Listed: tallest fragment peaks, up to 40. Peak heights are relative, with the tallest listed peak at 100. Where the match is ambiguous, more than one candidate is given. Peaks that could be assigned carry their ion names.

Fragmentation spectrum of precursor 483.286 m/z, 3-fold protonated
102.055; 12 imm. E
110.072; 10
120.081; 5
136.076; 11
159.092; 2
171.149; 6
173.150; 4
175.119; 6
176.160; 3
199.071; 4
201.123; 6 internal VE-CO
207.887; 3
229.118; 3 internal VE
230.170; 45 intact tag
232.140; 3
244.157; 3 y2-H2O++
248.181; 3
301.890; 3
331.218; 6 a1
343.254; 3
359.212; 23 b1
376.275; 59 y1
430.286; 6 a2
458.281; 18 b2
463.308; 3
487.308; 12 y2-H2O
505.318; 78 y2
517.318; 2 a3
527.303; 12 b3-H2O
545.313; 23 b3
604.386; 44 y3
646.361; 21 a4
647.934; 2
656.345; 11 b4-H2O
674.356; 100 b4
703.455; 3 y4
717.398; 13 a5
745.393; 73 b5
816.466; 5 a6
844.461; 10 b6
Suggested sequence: [TMT6plex]-EVSEAVVEK[TMT6plex] (99%)
Mods: a TMT 6/10/11-plex tag on the N-terminus and a TMT 6/10/11-plex tag on K9
Molecular formula: C58[13C]8H112N12[15N]2O21
Monoisotopic mass: 1446.8336 Da
Share of listed intensity explained: 89%
Bonds covered: 8 of 8
From protein: Basement membrane-specific heparan sulfate proteoglycan core protein (Hspg2, Q05793)
Protein positions: 110-118
Neutral mass: 1446.836 Da
Order not fixed by the main ion series: none

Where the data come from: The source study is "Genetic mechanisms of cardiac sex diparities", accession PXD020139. The biological source of the sample is Mus musculus. Recorded for this sample: material: heart; mixed conditions: sexes and strains or genotypes in one TMT set; fraction: 3. Peptides were generated by digestion with trypsin. Acquisition details: instrument Q Exactive HF, fragmentation HCD.